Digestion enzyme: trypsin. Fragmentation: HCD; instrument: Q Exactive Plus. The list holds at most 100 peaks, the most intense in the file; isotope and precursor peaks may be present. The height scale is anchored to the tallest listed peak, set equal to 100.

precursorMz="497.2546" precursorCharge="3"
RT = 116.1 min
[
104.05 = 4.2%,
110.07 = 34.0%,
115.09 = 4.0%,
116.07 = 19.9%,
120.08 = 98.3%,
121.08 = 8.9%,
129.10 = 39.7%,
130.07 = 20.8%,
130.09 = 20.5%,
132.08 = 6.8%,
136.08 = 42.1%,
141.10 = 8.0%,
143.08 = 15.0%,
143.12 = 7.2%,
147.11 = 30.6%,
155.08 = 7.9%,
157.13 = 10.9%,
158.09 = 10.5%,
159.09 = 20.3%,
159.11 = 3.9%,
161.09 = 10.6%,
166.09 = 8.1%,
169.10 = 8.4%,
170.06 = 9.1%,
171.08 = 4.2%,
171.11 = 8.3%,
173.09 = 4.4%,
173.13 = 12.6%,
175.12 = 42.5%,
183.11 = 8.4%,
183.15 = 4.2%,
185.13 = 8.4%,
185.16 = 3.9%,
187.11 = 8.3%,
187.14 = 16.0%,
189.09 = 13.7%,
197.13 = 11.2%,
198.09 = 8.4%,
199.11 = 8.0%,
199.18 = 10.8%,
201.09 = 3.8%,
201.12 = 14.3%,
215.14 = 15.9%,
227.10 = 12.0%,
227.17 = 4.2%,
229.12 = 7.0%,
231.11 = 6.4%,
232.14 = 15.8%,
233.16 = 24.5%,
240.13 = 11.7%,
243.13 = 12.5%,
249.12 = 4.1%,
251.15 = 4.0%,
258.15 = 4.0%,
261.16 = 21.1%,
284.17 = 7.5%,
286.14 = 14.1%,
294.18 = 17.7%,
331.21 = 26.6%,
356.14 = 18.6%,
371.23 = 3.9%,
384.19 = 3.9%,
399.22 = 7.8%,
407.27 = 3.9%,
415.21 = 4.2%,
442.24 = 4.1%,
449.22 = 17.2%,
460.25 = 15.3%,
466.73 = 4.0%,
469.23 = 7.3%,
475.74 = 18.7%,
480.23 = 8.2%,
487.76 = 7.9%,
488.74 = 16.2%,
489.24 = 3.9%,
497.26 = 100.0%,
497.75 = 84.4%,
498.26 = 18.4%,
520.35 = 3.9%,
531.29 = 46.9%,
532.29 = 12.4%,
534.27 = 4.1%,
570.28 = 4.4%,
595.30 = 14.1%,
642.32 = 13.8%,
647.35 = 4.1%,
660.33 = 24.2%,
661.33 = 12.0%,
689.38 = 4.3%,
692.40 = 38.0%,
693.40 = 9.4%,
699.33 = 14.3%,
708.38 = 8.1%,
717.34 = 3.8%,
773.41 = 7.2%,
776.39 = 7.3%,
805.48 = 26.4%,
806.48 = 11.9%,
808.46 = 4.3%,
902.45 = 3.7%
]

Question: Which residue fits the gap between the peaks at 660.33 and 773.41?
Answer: The residue mass of leucine or isoleucine (L/I) is 113.08, which matches the gap of 113.08.

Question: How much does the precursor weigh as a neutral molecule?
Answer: 1488.742 Da, which is the difference m/z − 1.00728 multiplied by 3.

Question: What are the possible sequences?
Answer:
1. IFTPEELEAEVGR [firm, 99%]

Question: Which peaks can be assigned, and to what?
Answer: y1 (175.12), y2 (232.14), y3 (331.21), y4 (460.25), y5 (531.29), y6 (660.33), y7 (773.41), y8 (902.45), b2 (261.16), b6 (717.34), y1-NH3 (158.09), y4-H2O (442.24), y6-H2O (642.32), b6-H2O (699.33), a2 (233.16), precursor+++ (497.26), int EVG (286.14), int PEE (356.14), int PEEL (469.23), immonium F (120.08), immonium F M+1 (121.08), y5 M+1 (532.29), y6 M+1 (661.33)

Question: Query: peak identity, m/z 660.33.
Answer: m/z 660.33 is identified as y6, representing the last 6 residues (EAEVGR), charge 1+.

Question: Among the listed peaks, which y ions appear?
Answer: y1, y2, y3, y4, y5, y6, y7 and y8.

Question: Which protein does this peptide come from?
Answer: Heat shock 70 kDa protein 13 (Hspa13, Q8BM72), residues 106 to 118.